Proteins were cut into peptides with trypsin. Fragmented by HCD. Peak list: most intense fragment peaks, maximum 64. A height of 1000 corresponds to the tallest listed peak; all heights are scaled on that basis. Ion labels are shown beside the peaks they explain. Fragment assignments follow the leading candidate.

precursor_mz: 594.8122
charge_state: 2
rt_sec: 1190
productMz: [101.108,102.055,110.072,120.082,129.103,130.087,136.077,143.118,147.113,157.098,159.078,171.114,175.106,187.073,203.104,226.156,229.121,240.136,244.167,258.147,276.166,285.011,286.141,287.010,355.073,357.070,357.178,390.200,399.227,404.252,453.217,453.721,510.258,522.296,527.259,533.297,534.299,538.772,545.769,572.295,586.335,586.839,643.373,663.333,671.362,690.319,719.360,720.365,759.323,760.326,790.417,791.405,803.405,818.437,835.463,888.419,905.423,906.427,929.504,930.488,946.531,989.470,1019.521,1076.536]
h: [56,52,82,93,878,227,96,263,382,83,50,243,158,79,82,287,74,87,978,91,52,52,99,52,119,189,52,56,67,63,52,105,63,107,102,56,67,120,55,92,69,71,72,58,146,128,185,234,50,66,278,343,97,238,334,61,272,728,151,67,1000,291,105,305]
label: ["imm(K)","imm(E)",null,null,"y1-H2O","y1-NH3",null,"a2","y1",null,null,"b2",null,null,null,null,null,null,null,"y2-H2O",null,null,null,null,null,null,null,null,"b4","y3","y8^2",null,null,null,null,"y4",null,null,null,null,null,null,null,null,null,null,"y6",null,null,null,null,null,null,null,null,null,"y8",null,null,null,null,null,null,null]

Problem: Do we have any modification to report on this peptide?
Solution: No, none.

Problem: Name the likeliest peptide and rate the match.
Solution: LGIDAGEEKEK (0.99)